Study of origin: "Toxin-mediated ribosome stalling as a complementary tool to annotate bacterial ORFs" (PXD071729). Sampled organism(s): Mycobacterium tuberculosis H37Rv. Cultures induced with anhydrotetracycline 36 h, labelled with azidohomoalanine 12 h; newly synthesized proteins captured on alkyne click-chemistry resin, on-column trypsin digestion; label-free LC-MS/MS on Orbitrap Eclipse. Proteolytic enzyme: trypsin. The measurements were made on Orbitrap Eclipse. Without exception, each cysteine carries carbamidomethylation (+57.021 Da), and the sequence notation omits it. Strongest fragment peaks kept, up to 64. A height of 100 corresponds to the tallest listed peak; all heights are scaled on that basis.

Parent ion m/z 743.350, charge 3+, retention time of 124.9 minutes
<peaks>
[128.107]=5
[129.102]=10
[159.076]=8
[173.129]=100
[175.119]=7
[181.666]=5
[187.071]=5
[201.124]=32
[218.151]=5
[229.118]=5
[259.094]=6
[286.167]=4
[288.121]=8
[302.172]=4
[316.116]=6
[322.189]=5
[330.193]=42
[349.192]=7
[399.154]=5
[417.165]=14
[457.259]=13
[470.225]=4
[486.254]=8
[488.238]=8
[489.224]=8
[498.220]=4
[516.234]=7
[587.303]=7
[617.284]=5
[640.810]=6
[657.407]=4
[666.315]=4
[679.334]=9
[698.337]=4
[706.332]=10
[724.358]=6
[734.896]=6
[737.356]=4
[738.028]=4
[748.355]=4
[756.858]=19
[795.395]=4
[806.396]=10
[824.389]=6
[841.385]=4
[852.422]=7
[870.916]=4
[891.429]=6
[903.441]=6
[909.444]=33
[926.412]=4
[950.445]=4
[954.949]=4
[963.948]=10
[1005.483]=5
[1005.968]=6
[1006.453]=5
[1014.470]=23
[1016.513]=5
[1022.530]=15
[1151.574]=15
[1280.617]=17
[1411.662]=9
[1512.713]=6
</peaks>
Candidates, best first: {"TVTGEEVTMEELGGAHTHMAK": 0.99}
PTMs: none
Chemical formula: C92H150N26O34S2
Matched intensity: 73%
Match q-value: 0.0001
From protein: Biotin-dependent acetyl-/propionyl-coenzyme A carboxylase beta5 subunit (accD5, P9WQH7)
Observed mass: 2227.028 Da
Order not shown by the fragments: T1-V2, G4-E5, A20-K21
Peak annotations:
218.151: y(2)
349.192: y(3)
486.254: y(4)
587.303: y(5)
724.358: y(6)
795.395: y(7)
852.422: y(8)
909.444: y(9)
1022.530: y(10)
1151.574: y(11)
1280.617: y(12)
640.810: y(12)(2+)
1411.662: y(13)
706.332: y(13)(2+)
1512.713: y(14)
756.858: y(14)(2+)
806.396: y(15)(2+)
870.916: y(16)(2+)
963.948: y(18)(2+)
1014.470: y(19)(2+)
201.124: b(2)
302.172: b(3)
488.238: b(5)
617.284: b(6)
1005.968: b(19)(2+)
129.102: y(1)-H2O
891.429: y(9)-H2O
748.355: y(14)-NH3(2+)
954.949: y(18)-H2O(2+)
470.225: b(5)-H2O
698.337: b(7)-H2O
173.129: a(2)
737.356: p-H2O(3+)
159.076: int TG
187.071: int GE
229.118: int EV
259.094: int EE
288.121: int TGE
316.116: int GEE
417.165: int TGEE